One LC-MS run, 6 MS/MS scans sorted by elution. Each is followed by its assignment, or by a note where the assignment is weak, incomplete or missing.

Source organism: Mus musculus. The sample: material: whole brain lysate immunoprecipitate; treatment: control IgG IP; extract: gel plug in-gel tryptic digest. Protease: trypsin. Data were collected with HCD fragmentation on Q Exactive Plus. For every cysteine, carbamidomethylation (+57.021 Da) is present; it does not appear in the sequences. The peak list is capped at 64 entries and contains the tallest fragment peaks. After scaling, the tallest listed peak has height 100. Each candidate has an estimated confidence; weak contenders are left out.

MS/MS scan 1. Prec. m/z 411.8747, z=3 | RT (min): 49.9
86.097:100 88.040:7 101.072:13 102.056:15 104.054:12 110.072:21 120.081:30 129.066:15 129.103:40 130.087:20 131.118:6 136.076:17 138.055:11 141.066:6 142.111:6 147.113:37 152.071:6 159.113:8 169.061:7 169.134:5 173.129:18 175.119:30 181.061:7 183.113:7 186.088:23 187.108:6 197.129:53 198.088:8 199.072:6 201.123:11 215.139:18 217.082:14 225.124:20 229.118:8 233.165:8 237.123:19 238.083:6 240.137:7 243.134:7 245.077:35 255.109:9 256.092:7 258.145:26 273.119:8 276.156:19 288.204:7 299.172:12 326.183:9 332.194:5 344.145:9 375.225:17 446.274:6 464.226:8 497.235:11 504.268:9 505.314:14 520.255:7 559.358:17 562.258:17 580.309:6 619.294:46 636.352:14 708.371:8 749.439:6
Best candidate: EIGQSVDEVEK picked at isotope +1 (confidence 99%)
Assignments:
86.097,imm. L/I
88.040,imm. D
101.072,imm. Q
102.056,a1+
129.103,y1-H2O+
130.087,y1-NH3+
147.113,y1+
215.139,a2+
225.124,b2-H2O+
243.134,b2+
255.109,int. GQS-H2O
258.145,y2-H2O+
273.119,int. GQS
276.156,y2+
299.172,int. IGQ
344.145,int. VDE
375.225,y3+
497.235,b5-H2O+
504.268,y4+
619.294,y5+

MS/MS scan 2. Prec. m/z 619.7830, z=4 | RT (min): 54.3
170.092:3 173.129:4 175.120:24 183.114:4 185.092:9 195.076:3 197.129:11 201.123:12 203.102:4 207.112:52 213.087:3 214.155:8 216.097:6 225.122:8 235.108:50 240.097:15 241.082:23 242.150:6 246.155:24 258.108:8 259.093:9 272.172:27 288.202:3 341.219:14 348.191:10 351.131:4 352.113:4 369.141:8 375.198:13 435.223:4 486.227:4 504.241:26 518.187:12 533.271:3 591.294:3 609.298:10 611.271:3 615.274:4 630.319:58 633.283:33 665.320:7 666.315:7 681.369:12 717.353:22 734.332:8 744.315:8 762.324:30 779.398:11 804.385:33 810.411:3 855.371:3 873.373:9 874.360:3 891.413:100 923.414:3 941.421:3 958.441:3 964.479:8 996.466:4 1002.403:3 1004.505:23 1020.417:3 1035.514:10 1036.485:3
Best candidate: QLEEEKNSLQEQQEEEEEAR picked at isotope +1 (confidence 75%) / QLEEEKN[+0.9840]SLQEQQEEEEEAR (confidence 10%)
The 1 Da shift has two readings: isotope or deamidation.
Assignments, taking the likeliest candidate:
175.120,y1+
214.155,a2+
225.122,b2-NH3+
242.150,b2+
246.155,y2+
375.198,y3+
486.227,y4-H2O+
504.241,y4+
591.294,b10-H2O++
611.271,b5-H2O+
615.274,p-NH3++++
633.283,y5+
744.315,y6-H2O+
762.324,y6+
941.421,b8-NH3+
958.441,b8+
1002.403,y8-NH3+

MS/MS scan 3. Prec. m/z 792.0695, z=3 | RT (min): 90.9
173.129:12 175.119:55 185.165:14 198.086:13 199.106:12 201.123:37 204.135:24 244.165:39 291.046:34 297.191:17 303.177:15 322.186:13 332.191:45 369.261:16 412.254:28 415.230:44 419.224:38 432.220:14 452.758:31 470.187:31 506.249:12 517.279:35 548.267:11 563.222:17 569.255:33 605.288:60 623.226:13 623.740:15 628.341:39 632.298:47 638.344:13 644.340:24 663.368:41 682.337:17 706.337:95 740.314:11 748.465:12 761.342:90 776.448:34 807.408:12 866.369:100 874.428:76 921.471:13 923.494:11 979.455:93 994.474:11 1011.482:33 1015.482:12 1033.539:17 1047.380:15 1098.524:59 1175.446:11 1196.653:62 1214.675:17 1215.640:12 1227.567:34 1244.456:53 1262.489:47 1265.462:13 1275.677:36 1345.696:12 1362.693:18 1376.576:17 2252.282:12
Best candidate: RLQQHIQELESHLEAEEGAR picked at isotope +1 (confidence 99%)
Assignments:
175.119,y1+
303.177,y3+
332.191,b5++
432.220,y4+
452.758,b7++
506.249,y9++
517.279,b8++
632.298,y6+
638.344,b10++
663.368,b5+
761.342,y7+
776.448,b6+
874.428,y8+
1011.482,y9+
1033.539,b8+
1098.524,y10+
1227.567,y11+
1275.677,b10+
1345.696,b11-NH3+
1362.693,b11+

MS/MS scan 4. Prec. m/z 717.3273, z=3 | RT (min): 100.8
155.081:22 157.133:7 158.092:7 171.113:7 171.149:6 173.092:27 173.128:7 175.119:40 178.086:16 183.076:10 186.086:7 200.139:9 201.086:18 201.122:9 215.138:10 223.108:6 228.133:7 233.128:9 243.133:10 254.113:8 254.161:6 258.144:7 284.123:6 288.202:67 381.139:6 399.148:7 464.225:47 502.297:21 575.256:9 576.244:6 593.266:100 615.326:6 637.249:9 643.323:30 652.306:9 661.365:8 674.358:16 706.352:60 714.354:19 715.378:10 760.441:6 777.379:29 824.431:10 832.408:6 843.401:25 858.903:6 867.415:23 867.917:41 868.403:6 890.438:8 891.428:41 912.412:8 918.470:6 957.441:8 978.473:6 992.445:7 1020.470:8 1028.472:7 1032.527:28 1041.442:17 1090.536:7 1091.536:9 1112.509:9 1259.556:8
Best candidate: EATDPRPYEAENAIESW[+15.9949]R (confidence 75%)
Assignments:
158.092,y1-NH3+
173.092,a2+
175.119,y1+
183.076,b2-H2O+
186.086,int. NA
201.086,b2+
215.138,int. IE-CO
243.133,int. IE
254.161,int. PR
284.123,b3-H2O+
399.148,b4-H2O+
464.225,y3+
575.256,y4-H2O+
576.244,y4-NH3+
593.266,y4+
643.323,int. PRPYE
652.306,b6-H2O+
706.352,y5+
714.354,int. PRPYEA
777.379,y6+
858.903,y14-NH3++
867.415,y14++
867.917,y14++ M+1
891.428,y7+
912.412,b8-H2O+
1020.470,y8+
1112.509,b10-H2O+
1259.556,b11+

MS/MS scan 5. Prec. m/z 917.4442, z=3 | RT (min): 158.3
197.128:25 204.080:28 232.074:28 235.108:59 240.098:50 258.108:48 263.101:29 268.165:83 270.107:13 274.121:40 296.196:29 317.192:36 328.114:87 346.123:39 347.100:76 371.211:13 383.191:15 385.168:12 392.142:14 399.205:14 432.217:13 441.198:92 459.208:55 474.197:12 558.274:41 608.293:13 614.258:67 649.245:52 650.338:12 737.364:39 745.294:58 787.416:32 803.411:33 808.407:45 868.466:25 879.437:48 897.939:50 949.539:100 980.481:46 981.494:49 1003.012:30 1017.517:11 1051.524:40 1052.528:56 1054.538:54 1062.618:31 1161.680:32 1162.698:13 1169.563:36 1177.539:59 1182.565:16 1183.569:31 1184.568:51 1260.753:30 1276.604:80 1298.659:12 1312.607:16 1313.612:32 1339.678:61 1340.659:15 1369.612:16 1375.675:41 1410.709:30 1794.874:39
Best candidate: CADPGLMPLPDTAAGLDWSHLVDAAR picked at isotope +1 (confidence 90%)
Assignments:
204.080,a2+
232.074,b2+
258.108,int. DAA
268.165,int. PGL
270.107,int. DPG
317.192,y3+
347.100,b3+
383.191,int. DPGL
385.168,int. PDTA
399.205,int. PGLM
432.217,y4+
614.258,b6+
745.294,b7+
868.466,y8+
897.939,y17++
1003.012,y19++
1054.538,y9+
1169.563,y10+
1339.678,y12+
1410.709,y13+
1794.874,y17+

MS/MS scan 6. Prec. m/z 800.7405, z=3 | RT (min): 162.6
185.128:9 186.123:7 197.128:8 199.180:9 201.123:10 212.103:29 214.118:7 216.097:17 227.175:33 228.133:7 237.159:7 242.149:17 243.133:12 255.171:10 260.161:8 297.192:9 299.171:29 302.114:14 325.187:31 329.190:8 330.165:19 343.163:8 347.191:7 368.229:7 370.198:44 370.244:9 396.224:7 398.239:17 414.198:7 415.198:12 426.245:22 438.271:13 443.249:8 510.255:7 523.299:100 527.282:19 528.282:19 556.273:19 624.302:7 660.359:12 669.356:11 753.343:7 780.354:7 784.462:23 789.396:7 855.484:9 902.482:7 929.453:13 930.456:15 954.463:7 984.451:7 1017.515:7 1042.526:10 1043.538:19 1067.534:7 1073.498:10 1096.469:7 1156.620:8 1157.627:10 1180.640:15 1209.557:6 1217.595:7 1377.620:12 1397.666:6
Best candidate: [+42.0106]-LVDWIILQCAEDIEHPPPGR (confidence 90%)
Assignments:
227.175,a2+
237.159,b2-H2O+
255.171,b2+
329.190,y3+
370.198,b3+
415.198,int. DWI
426.245,y4+
523.299,y5+
528.282,a4+
556.273,b4+
660.359,y6+
669.356,b5+
753.343,y13++
789.396,y7+
902.482,y8+
930.456,b15-H2O++
1017.515,y9+
1217.595,y11+
1377.620,y12+